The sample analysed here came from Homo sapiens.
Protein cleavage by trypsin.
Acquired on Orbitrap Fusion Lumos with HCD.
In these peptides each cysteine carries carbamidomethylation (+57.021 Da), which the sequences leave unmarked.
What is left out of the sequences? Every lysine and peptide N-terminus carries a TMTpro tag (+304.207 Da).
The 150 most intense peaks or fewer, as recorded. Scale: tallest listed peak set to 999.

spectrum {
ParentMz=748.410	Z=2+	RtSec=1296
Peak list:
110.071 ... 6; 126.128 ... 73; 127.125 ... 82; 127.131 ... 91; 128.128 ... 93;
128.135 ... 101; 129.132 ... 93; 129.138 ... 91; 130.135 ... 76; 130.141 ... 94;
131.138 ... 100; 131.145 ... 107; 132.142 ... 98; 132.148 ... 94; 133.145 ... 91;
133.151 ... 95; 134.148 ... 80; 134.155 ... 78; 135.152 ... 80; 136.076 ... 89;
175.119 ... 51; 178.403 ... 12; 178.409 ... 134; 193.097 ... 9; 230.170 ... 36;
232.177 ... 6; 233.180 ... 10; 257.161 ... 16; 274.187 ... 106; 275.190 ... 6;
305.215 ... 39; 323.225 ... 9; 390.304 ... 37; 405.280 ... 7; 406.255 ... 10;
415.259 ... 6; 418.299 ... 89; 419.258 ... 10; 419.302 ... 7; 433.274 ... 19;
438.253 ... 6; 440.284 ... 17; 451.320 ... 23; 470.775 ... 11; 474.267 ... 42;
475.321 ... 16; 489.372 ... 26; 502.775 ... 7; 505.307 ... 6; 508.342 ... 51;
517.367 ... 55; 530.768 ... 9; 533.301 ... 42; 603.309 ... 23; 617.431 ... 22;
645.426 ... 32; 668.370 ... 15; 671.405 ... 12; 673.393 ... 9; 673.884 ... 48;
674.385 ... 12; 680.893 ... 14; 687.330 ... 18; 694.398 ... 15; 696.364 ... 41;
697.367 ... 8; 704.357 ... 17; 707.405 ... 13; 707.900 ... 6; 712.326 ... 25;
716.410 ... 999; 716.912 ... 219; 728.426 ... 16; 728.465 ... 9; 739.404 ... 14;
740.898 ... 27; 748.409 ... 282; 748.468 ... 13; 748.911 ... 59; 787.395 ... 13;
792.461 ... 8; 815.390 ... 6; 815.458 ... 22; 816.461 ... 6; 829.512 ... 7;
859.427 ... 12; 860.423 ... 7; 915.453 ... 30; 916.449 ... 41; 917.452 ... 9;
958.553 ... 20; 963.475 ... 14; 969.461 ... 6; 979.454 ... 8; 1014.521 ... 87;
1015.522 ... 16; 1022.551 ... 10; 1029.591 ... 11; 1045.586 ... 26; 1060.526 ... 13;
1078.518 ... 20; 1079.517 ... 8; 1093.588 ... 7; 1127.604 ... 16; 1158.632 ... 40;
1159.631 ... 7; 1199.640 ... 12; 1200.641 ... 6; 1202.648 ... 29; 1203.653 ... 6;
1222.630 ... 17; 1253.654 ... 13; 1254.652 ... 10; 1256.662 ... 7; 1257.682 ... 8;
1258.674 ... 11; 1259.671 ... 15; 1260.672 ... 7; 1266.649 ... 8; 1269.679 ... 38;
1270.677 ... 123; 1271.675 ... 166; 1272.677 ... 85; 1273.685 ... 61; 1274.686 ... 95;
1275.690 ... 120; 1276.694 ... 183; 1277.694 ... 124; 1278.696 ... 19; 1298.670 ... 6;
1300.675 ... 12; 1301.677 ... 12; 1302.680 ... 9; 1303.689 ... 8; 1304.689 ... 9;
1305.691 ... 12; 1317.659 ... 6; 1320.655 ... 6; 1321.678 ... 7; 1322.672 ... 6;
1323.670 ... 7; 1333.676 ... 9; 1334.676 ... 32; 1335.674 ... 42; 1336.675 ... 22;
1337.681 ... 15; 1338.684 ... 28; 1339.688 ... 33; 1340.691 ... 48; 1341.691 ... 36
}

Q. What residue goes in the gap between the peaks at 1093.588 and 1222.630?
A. Measured gap 129.042 versus residue mass 129.043: a match to glutamate (E).

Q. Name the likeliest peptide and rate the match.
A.
- IVQM[+15.9949]TEAEVR (confidence 0.99)

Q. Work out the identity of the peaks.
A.
tag reporter 126.128
tag reporter 127.125
tag reporter 127.131
tag reporter 128.128
tag reporter 128.135
tag reporter 129.132
tag reporter 129.138
tag reporter 130.135
tag reporter 130.141
tag reporter 131.138
tag reporter 131.145
tag reporter 132.142
tag reporter 132.148
tag reporter 133.145
tag reporter 133.151
tag reporter 134.148
tag reporter 134.155
tag reporter 135.152
y1 175.119
y2-NH3 257.161
y2 274.187
y2 iso1 275.190
intact tag 305.215
a1 390.304
b1 418.299
b1 iso1 419.302
y4 474.267
a2 489.372
b2 517.367
y5 603.309
a3 617.431
b3 645.426
y6-NH3 687.330
y6 704.357
precursor-CH4SO²⁺ 716.410
precursor-CH4SO²⁺ iso1 716.912
b4-CH4SO 728.465
precursor-H2O²⁺ 739.404
precursor²⁺ 748.409
precursor²⁺ iso1 748.911
y7-CH4SO 787.395
b4 792.461
b5-CH4SO 829.512
y8-CH4SO 915.453
b6-CH4SO 958.553
y8 979.454
y9-CH4SO 1014.521
y9-CH4SO iso1 1015.522
b6 1022.551
b7-CH4SO 1029.591
y9 1078.518
y9 iso1 1079.517
b7 1093.588
b8-CH4SO 1158.632
b8-CH4SO iso1 1159.631
b8 1222.630

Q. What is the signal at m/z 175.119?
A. m/z 175.119 is y1: the last residue (R), charge 1+.

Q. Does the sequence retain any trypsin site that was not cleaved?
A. None.

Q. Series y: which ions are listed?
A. y1, y2, y4, y5, y6, y8 and y9.